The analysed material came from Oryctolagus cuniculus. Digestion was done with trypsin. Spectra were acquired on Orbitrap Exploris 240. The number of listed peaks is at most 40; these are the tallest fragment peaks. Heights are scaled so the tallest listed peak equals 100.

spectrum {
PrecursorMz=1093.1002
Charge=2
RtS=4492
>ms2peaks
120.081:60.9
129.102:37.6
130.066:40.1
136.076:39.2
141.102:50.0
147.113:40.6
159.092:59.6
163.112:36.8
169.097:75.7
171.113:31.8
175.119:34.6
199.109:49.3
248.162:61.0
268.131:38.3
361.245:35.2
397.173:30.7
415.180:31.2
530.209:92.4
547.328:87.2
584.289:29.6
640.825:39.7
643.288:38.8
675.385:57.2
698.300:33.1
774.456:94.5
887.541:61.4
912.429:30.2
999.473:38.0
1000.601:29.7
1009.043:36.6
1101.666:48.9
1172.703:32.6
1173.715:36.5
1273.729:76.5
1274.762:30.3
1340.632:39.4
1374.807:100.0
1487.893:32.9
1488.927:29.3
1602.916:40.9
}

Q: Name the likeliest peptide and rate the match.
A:
1) PAPTSEDLTTATLIVQWITK: 0.90

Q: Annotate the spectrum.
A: 129.10 y1-H2O, 141.10 a2, 147.11 y1, 159.09 Imm-W, 169.10 b2, 171.11 internal-PT-CO, 199.11 internal-PT, 248.16 y2, 361.25 y3, 530.21 internal-PTSED, 547.33 y4, 675.39 y5, 698.30 b7, 774.46 y6, 887.54 y7, 912.43 b9, 1009.04 y18++, 1101.67 y9, 1172.70 y10, 1173.72 y10 M+1, 1374.81 y12, 1487.89 y13, 1602.92 y14

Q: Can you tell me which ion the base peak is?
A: The ion y12 gives the peak at m/z 1374.807; it corresponds to the last 12 residues (TTATLIVQWITK), charge 1+.

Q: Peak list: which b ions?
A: b2, b7 and b9.

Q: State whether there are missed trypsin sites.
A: No, none.